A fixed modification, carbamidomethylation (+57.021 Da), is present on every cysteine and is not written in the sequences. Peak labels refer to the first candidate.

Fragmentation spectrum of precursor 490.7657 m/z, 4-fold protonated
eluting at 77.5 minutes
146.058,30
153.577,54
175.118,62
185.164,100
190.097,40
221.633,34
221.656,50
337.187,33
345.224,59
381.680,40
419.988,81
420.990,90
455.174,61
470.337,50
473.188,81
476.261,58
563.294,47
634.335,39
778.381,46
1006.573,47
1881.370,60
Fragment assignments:
185.164  a2
175.118  y1
345.224  y3
476.261  y4
563.294  y5
634.335  y6
337.187  PPAA internal
Proposed peptide: VLPGPEHFLPPAAASMGIR
Confidence in the match: 90%
Modified residues: none
Calculated monoisotopic mass: 1959.0400 Da
Backbone bonds with an ion: 5 of 18
Precursor neutral mass: 1959.034 Da

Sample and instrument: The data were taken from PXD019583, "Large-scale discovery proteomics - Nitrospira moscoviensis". The sample under study is from Nitrospira moscoviensis. Sample details: run type: fraction series; strain: M-1; genome: NZ_CP011801.1; material: cells; medium: NOB mineral salts medium with nitrite; setting: membrane bioreactor, steady state; extract: soluble protein fraction, high pH reversed-phase fractionated; fraction: high pH fraction 8. Peptides were generated by digestion with trypsin. The experiment used Q Exactive as its mass spectrometer.